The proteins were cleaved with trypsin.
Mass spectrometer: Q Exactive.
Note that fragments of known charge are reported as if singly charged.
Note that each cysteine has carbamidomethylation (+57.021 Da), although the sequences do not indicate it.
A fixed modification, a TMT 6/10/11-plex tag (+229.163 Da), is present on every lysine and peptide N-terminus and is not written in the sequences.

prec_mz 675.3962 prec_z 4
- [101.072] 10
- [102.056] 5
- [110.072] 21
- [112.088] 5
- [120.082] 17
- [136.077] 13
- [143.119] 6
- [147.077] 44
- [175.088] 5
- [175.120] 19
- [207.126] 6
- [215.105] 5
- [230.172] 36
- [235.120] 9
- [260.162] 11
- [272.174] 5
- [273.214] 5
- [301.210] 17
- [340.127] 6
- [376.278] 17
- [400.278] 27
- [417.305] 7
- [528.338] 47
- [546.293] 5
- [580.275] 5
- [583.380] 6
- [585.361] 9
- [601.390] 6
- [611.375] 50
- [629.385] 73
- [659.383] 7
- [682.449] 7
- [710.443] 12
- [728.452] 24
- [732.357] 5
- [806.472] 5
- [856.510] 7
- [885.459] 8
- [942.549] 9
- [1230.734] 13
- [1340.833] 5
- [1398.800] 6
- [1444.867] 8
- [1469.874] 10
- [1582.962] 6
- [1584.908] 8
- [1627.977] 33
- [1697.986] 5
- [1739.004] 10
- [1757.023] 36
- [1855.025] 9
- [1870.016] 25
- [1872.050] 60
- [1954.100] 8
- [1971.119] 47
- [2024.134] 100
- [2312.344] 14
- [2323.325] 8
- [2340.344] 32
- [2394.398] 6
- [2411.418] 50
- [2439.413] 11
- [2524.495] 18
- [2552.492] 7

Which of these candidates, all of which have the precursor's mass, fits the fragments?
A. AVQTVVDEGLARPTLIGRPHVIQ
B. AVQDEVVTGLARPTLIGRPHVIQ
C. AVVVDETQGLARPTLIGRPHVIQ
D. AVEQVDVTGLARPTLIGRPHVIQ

AVQTVVDEGLARPTLIGRPHVIQ, option A.

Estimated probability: 0.99
Assignments: 629.385: b4 | 1872.050: y17 | 2411.418: a21 | 611.375: b4-H2O | 1971.119: y18 | 528.338: b3 | 147.077: y1 | 230.172: intact tag | 1757.023: y16 | 1627.977: y15 | 2340.344: b20 | 400.278: b2 | 728.452: b5 | 110.072: imm H | 2524.495: a22 | 301.210: b1 | 2312.344: a20 | 1230.734: y11 | 710.443: b5-H2O | 2439.413: b21 | 260.162: y2 | 101.072: imm Q | 1739.004: y16-H2O | 1855.025: y17-NH3 | 235.120: internal PH | 942.549: b7 | 1954.100: y18-NH3 | 2323.325: b20-NH3 | 2552.492: b22 | 601.390: a4 | 207.126: internal PH-CO | 273.214: a1 | 102.056: imm E | 215.105: internal VD | 806.472: y7 | 112.088: imm R-NH3